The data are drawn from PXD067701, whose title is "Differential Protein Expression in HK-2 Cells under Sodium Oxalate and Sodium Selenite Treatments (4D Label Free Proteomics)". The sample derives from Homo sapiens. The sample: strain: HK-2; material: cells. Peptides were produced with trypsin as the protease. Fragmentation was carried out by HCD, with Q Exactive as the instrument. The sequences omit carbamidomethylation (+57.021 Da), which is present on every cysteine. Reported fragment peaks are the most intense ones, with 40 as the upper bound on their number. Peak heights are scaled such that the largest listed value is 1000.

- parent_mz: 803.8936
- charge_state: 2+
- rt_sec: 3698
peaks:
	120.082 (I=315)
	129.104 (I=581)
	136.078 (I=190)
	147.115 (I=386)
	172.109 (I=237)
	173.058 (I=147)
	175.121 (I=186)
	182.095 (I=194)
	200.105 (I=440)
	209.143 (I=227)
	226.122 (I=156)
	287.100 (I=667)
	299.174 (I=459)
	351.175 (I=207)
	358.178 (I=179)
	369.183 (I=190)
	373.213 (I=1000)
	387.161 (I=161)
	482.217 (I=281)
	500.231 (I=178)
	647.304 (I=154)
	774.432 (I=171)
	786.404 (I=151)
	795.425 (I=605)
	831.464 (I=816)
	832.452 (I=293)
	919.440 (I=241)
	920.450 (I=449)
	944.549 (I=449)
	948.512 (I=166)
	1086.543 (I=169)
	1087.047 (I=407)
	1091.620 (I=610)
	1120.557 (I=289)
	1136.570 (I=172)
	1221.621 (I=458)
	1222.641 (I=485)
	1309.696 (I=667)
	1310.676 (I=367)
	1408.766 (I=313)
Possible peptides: {"DGNVSGEFTDLVPEK": "high"}
Chemical formula: C69H107N17O27; Error: +12.7 ppm; Matched intensity: 28%; Cleavages seen: 6 of 14; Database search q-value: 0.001; Protein's organism: Homo sapiens; Precursor neutral mass: 1605.773 Da; Termini: one end was not made by the enzyme; Residues whose order the peaks leave open: D1-G2, S5-E7, F8-V12, P13-E14
Labelled peaks:
147.115  y1
373.213  y3
948.512  y8
1221.621  y11
173.058  b2
287.100  b3
129.104  y1-H2O
358.178  int. GNVS
120.082  imm F